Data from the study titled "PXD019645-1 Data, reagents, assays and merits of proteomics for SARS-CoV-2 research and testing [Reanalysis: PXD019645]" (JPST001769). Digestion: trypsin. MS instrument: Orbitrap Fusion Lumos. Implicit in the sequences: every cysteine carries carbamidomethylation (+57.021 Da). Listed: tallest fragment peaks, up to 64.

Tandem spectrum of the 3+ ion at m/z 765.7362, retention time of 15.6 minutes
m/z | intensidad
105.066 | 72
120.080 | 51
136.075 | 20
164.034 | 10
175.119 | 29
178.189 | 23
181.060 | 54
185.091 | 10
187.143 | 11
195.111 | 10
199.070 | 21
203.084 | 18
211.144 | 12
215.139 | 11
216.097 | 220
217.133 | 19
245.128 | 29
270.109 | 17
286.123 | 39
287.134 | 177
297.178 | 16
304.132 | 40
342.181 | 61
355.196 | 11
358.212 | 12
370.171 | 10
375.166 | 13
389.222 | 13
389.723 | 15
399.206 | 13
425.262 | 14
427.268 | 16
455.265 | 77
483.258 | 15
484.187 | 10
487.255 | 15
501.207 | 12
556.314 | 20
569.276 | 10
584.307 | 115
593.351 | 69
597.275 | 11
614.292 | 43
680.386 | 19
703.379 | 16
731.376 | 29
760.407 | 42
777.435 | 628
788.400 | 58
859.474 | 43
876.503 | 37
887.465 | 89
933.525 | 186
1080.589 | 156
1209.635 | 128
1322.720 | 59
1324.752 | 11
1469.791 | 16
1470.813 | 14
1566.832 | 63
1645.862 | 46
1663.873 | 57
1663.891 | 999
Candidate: SQAMTLPPFLEFGVPSPAHLR
How sure: 0.99
PTMs: none
Monoisotopic mass: 2294.1882 Da
Error: -0.6 ppm
Explained intensity: 85%
Bond coverage: 15 of 20
Observed mass: 2294.187 Da
Residues whose order the peaks leave open: S1-Q2, M4-L6, P17-A18, H19-L20
Annotated peaks: 120.080 immonium F, 175.119 y1, 185.091 int. PS, 187.143 int. TL-CO, 195.111 int. PP, 199.070 b2-NH3, 203.084 int. AM, 211.144 int. LP, 215.139 int. TL, 216.097 b2, 217.133 int. PF-CO, 245.128 int. PF, 270.109 b3-NH3, 286.123 int. AMT-H2O, 287.134 b3, 297.178 y5²⁺, 304.132 int. AMT, 342.181 int. PPF, 358.212 int. PFL, 389.222 y7²⁺, 425.262 y3, 455.265 int. LPPF, 487.255 int. PFLE, 501.207 b5-H2O, 584.307 int. PPFLE, 593.351 y5, 614.292 b6-H2O, 680.386 y6, 731.376 int. PPFLEF, 760.407 y7-NH3, 777.435 y7, 859.474 y8-NH3, 876.503 y8, 933.525 y9, 1080.589 y10, 1209.635 y11, 1322.720 y12, 1469.791 y13, 1566.832 y14, 1663.891 y15